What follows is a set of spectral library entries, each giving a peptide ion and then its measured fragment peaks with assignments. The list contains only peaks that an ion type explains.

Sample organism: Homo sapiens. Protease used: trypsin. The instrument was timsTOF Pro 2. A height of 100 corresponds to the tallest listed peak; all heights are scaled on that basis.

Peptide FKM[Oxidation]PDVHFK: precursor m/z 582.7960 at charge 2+
#1 {259.143, 5} = b2-NH3
#2 {294.181, 5} = y2
#3 {359.207, 11} = b3-CH4SO
#4 {423.209, 8} = b3
#5 {431.239, 8} = y3
#6 {509.736, 6} = b8²⁺
#7 {645.331, 9} = y5
#8 {724.372, 7} = y6-H2O
#9 {742.385, 96} = y6
#10 {807.411, 12} = b7-CH4SO
#11 {825.422, 54} = y7-CH4SO
#12 {871.417, 34} = b7
#13 {889.418, 69} = y7
#14 {1017.513, 12} = y8
#15 {1164.582, 100} = precursor
Conf.: very high